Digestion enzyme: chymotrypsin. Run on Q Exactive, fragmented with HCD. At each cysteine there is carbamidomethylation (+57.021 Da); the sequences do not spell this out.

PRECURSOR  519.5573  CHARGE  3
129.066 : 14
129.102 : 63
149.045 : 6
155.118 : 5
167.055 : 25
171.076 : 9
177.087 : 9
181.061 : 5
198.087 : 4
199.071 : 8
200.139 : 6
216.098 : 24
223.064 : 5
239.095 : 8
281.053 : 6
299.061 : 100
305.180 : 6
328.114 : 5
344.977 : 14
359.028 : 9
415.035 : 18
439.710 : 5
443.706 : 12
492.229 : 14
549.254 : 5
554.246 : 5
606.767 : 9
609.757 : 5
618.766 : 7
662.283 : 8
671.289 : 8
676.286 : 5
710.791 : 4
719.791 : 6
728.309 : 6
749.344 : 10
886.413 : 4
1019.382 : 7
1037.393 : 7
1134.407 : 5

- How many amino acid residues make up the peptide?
  15 amino acid residues.

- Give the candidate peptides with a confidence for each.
  TNEDNPHGNDSAKAS (very high, 99%)

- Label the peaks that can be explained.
  177.087	y2
198.087	b2-18
199.071	b2-17
216.098	b2
305.180	y3
328.114	b3-17
443.706	y9^2
492.229	y10^2
549.254	y11^2
606.767	y12^2
662.283	y13-18^2
671.289	y13^2
719.791	y14-17^2
728.309	y14^2
749.344	y8

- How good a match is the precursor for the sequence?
  Error +0.1 ppm vs. calculated m/z 519.5572.